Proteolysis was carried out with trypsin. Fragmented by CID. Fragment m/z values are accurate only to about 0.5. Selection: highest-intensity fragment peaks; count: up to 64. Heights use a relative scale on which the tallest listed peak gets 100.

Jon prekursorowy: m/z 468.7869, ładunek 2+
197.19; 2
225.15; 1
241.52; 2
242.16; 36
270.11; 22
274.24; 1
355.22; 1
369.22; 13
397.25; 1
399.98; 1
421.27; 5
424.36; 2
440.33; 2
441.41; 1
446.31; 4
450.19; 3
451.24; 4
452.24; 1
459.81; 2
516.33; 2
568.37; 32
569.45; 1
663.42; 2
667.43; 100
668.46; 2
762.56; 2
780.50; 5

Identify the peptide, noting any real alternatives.
[Carbamidomethyl]-VLVFFVR
Match confidence: 0.85
Next best: none in contention

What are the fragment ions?
y(5) (667.43); a(2) (242.16); y(4) (568.37); b(2) (270.11); b(3) (369.22); y(6) (780.50); y(3) (421.27); y(5)+i (668.46); b(5) (663.42); b(4) (516.33); y(2) (274.24); y(4)+i (569.45)

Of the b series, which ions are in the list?
b2, b3, b4 and b5.

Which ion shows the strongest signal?
It is y(5) at m/z 667.43: the last 5 residues (VFFVR), charge 1+.